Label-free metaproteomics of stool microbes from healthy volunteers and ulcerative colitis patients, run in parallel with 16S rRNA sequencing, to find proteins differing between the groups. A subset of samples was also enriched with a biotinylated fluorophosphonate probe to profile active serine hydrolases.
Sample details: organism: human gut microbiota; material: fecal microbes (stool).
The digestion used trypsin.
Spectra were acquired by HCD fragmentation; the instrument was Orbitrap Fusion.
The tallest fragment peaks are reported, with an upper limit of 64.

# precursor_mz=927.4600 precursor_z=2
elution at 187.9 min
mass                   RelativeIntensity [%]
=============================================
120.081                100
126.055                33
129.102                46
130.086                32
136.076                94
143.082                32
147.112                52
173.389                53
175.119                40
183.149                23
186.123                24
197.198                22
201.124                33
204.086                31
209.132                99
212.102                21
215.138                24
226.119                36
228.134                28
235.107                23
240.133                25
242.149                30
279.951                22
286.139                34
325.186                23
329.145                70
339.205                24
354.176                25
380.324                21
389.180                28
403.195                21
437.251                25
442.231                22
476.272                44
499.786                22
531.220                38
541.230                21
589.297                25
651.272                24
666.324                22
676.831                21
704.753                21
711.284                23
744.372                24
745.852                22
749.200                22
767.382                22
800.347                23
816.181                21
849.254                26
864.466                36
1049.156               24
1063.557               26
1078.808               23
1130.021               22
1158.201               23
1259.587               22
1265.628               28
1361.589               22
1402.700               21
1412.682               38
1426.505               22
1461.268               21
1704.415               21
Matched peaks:
mz,ion
147.112,y1
476.272,y4
864.466,y8
1063.557,y10
1265.628,y12
1412.682,y13
143.082,b1
329.145,b3
442.231,b4
589.297,b5
129.102,y1-H2O
130.086,y1-NH3
186.123,a2
120.081,imm F
Suggested sequence: [Carbamyl]-VADIFSDAQTTSVDTLK
Confidence: good, 90%
Monoisotopic mass: 1852.9054 Da; Intensity explained: 29%; Bonds covered: 8 of 16